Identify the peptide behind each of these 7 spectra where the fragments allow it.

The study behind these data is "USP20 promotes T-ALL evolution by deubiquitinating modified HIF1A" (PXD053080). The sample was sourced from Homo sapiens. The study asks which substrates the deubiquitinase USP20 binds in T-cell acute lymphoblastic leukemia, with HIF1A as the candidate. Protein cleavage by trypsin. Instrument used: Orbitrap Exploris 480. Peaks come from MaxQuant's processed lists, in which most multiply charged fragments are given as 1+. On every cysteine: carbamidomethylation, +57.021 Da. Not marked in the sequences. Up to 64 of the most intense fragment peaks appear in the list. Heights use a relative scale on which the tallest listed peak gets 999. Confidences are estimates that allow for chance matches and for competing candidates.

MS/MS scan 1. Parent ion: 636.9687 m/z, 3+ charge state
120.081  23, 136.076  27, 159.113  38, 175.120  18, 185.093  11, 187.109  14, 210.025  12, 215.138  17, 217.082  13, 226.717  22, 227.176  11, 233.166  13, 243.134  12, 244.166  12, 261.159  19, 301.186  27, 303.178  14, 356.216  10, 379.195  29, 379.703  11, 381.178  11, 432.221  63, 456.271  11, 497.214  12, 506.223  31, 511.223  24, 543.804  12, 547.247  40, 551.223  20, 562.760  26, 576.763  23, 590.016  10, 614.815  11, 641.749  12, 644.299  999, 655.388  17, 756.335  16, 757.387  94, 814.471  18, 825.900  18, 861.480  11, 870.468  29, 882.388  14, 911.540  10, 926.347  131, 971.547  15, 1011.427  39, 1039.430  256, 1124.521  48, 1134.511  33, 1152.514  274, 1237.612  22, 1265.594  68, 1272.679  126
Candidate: GGGSSQAETELLIPDEAGR with a sodium ion in place of a proton (+21.982 Da); the site is not settled
Match probability: 90%
Peaks accounted for:
- 644.299: y6
- 1152.514: b12
- 1039.430: b11
- 926.347: b10
- 757.387: y7
- 1265.594: b13
- 432.221: y4
- 1124.521: a12
- 547.247: y5
- 1134.511: b12-H2O
- 870.468: y8
- 379.195: y7^2
- 175.120: y1
- 825.900: y15^2
- 215.138: internal EL-CO
- 303.178: y3
- 243.134: internal EL
- 227.176: internal LL
- 356.216: internal ELL

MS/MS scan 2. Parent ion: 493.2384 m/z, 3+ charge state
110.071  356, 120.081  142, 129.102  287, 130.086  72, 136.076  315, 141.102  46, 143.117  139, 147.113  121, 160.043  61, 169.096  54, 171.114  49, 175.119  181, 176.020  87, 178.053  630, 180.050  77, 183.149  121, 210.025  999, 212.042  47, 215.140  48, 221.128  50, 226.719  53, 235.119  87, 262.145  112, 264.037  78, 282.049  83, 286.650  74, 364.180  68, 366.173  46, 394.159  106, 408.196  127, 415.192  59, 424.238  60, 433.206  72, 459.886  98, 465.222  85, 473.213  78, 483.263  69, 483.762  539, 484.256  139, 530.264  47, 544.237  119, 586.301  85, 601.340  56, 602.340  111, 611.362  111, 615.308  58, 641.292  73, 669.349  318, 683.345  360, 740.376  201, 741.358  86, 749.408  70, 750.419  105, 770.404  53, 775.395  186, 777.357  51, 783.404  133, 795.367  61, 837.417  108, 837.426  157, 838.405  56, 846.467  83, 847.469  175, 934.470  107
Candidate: GKDNEPPGPID[Dehydrated]NSR
Match probability: 60%
Runners-up: GKDNEPPGPIDNS[Dehydrated]R (25%)
Peaks accounted for (best match):
- 683.345: y6
- 740.376: y7
- 175.119: y1
- 544.237: b5
- 837.417: y8
- 934.470: y9
- 586.301: y5
- 473.213: y4
- 641.292: b6
- 795.367: b8
- 415.192: b4
- 169.096: b2-NH3
- 777.357: b8-H2O

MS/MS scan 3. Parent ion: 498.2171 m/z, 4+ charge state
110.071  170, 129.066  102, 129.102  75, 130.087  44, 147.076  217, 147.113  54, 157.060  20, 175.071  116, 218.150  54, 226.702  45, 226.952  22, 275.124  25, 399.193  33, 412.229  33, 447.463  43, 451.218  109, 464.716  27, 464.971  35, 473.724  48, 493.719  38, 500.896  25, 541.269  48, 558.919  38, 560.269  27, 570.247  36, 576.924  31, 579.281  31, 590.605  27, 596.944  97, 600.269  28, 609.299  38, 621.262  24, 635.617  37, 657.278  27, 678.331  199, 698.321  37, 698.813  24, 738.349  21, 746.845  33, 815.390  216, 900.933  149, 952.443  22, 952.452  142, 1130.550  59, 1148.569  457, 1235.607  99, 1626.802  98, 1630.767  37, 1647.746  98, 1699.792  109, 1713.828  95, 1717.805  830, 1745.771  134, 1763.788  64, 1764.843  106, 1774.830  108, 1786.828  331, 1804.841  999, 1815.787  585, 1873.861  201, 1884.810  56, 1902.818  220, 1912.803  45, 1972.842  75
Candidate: SSS[Phospho]RPCSPVHHHEGHAK
Match probability: 45%
Runners-up: SS[Phospho]SRPCSPVHHHEGHAK (15%); S[Phospho]SSRPCSPVHHHEGHAK (10%); SSSRPCS[Phospho]PVHHHEGHAK (10%)
Peaks accounted for (best match):
- 1804.841: y16-H3PO4
- 1717.805: y15-H3PO4
- 1815.787: y15
- 1148.569: y10
- 1902.818: y16
- 147.076: a2
- 815.390: y7
- 678.331: y6
- 110.071: H immonium
- 952.452: y8
- 1745.771: b16-H3PO4
- 175.071: b2
- 1235.607: y11
- 129.102: y1-H2O
- 1130.550: y10-H2O
- 1884.810: y16-H2O
- 218.150: y2
- 147.113: y1
- 541.269: y5
- 473.724: prec-H3PO4^4
- 130.087: y1-NH3
- 609.299: y11-H2O^2
- 493.719: prec-H2O^4
- 1630.767: y14-H2O
- 698.321: y12^2
- 412.229: y4
- 746.845: y13^2
- 399.193: y7-H2O^2
- 657.278: b6-H3PO4
- 275.124: internal HH
- 157.060: b2-H2O

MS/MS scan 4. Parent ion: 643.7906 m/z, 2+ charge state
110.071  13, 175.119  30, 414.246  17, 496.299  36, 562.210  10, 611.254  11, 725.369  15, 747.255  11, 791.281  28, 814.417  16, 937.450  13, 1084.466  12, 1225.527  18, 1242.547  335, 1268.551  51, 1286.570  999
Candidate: TPEPDNDAHLR with a sodium ion in place of a proton (+21.982 Da); the site is not settled
Match probability: 40%
Peaks accounted for:
- 1286.570: prec
- 496.299: y4
- 175.119: y1
- 791.281: b7
- 725.369: y6
- 110.071: H immonium
- 937.450: y8
- 562.210: b5

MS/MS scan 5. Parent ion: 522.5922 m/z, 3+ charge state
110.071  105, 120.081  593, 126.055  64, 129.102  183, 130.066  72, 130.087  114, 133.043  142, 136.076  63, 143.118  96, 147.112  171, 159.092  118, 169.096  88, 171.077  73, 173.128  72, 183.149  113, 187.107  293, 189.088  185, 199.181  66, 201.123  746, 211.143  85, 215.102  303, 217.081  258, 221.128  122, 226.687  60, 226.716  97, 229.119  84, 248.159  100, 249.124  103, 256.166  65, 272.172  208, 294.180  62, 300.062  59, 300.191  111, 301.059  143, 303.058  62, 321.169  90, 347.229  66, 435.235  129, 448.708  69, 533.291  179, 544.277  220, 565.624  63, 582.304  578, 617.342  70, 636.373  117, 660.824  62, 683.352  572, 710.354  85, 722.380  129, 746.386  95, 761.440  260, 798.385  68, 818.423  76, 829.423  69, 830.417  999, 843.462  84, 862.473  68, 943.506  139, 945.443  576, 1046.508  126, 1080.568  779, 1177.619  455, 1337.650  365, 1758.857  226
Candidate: DLCPHLD[Dehydrated]SIGEVTK
Match probability: 60%
Runners-up: DLCPHLDS[Dehydrated]IGEVTK (25%)
Peaks accounted for (best match):
- 830.417: y8
- 1080.568: y10
- 201.123: a2
- 1177.619: y11
- 1337.650: y12
- 129.102: y1-H2O
- 533.291: y5
- 147.112: y1
- 133.043: C(cam) immonium
- 943.506: y9
- 130.087: y1-NH3
- 110.071: H immonium
- 248.159: y2
- 229.119: b2
- 347.229: y3
- 660.824: y12-NH3^2

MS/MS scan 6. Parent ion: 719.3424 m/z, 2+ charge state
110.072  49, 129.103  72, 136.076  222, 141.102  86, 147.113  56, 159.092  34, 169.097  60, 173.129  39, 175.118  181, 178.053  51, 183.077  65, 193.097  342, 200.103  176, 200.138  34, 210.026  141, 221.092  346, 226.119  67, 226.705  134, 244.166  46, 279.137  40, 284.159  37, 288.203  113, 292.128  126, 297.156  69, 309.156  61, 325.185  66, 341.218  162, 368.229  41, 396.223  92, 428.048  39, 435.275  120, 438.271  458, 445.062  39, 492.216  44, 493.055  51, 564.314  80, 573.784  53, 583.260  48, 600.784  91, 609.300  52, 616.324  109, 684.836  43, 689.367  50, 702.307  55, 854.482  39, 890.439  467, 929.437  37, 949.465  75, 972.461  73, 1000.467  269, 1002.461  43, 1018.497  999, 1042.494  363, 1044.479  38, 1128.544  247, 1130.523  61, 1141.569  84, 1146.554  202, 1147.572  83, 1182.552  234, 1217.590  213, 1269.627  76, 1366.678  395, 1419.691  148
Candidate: GYAQQD[Dehydrated]TQEFLR
Match probability: 45%
Runners-up: GYAQQDT[Dehydrated]QEFLR (40%)
Peaks accounted for (best match):
- 1018.497: y8
- 890.439: y7
- 221.092: b2
- 193.097: a2
- 1128.544: y9-H2O
- 136.076: Y immonium
- 1217.590: y10
- 1146.554: y9
- 175.118: y1
- 200.103: internal AQ
- 292.128: b3
- 435.275: y3
- 288.203: y2
- 600.784: y10-NH3^2
- 564.314: y4
- 573.784: y9^2
- 609.300: y10^2

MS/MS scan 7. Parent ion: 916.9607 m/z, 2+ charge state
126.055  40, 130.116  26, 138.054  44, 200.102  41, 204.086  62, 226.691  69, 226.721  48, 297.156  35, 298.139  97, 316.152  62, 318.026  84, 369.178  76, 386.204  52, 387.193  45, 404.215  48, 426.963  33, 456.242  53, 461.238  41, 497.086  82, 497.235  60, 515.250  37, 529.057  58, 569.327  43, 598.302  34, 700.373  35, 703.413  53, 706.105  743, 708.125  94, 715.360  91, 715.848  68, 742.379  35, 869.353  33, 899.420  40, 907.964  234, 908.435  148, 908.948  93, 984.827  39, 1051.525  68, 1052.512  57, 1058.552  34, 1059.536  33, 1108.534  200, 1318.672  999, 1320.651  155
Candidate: Q[Deamidated]SVAQPLGPENLHGEQK
Match probability: 85%
Runners-up: QSVAQ[Deamidated]PLGPENLHGEQK (10%)
Peaks accounted for (best match):
- 1318.672: y12
- 907.964: prec-H2O^2
- 1108.534: y10
- 298.139: b3-H2O
- 715.360: b14^2
- 369.178: b4-H2O
- 1051.525: y9
- 316.152: b3
- 497.235: b5-H2O
- 386.204: y3-H2O
- 404.215: y3
- 387.193: b4
- 200.102: internal AQ
- 461.238: y4
- 515.250: b5
- 297.156: internal AQP
- 598.302: y5